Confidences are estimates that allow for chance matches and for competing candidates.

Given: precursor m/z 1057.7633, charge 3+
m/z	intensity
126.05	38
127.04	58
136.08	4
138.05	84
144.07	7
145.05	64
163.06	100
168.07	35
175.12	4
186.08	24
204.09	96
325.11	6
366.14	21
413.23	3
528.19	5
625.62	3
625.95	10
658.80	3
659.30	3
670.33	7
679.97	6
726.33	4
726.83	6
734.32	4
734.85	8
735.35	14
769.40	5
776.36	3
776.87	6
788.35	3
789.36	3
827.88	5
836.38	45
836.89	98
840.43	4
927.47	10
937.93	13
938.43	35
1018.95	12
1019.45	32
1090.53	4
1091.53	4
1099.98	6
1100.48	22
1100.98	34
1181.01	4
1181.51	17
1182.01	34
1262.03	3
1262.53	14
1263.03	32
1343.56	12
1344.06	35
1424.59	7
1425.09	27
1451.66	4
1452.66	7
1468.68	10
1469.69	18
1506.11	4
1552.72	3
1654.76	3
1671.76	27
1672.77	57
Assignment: YTN(+1702.58)YSAVQETHR, probability 90%
Mods: an N-glycan of composition HexNAc2Hex8 on N3; Elemental formula: C127H199N21O72; Cleavages seen: 7 of 11; Observed mass: 3170.268 Da; Order not fixed by the main ion series: Y1-N3, Q8-E9, T10-H11
Fragment assignments: y1 175.12, y3 413.23, y5 670.33, y6 769.40, y7 840.43, y8 927.47, y9 1090.53, HexNAc fragment oxonium 138.05, HexNAc fragment oxonium 144.07, HexNAc-2H2O oxonium 168.07, HexNAc-H2O oxonium 186.08, HexNAc oxonium 204.09, HexHexNAc oxonium 366.14, Hex2HexNAc oxonium 528.19, Y2+++ 625.62, Y0++ 734.85, Y1++ 836.38, Y2++ 937.93, Y3++ 1018.95, Y4++ 1099.98, Y5++ 1181.01, Y0 1468.68, Y1 1671.76, imm(Y) 136.08, Y0++ iso1 735.35, y9 iso1 1091.53

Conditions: The analysed material came from Bombyx mori. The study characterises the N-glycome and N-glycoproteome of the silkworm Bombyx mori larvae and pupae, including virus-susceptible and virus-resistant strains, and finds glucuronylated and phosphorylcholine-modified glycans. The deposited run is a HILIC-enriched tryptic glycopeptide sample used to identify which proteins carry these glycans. Proteins were digested with trypsin. Acquisition: HCD on Q Exactive HF.